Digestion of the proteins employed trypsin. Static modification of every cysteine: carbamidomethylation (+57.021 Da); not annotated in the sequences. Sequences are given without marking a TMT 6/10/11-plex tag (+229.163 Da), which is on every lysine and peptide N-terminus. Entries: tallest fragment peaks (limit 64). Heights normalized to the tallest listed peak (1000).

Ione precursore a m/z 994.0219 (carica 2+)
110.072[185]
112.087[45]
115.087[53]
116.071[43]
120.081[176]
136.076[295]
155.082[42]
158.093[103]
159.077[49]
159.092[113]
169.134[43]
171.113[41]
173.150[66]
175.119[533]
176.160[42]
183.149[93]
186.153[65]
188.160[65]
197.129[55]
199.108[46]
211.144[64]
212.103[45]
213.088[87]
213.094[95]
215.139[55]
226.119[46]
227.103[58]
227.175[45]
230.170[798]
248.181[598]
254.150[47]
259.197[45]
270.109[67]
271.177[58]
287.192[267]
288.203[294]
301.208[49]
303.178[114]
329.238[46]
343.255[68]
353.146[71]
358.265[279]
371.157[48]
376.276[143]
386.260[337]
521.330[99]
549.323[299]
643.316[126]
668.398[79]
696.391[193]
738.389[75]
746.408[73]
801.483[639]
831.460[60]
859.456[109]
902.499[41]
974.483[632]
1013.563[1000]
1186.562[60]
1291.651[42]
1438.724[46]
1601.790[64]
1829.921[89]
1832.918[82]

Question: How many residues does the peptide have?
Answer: The peptide has 15 residues.

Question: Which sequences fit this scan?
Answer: GVYFYDPDGTLLEIR 0.99

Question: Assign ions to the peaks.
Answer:
112.087 → imm R-NH3
120.081 → imm F
136.076 → imm Y
158.093 → y1-NH3
159.077 → internal GT
175.119 → y1
197.129 → internal TL-H2O
213.088 → internal DP
215.139 → internal TL
227.175 → internal LL
230.170 → whole tag
259.197 → a1
270.109 → internal PDG
271.177 → y2-NH3
287.192 → b1
288.203 → y2
358.265 → a2
371.157 → internal PDGT
386.260 → b2
521.330 → a3
549.323 → b3
668.398 → a4
696.391 → b4
801.483 → y7
831.460 → a5
859.456 → b5
974.483 → b6
1013.563 → y9
1186.562 → b8
1291.651 → y11
1438.724 → y12
1601.790 → y13

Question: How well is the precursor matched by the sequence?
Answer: Since the calculated m/z is 994.0223, the error works out to -0.4 ppm.

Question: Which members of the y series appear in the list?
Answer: y1, y2, y7, y9, y11, y12 and y13.

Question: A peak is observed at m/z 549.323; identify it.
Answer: Identity of m/z 549.323: b3 - the first 3 residues (GVY), charge 1+.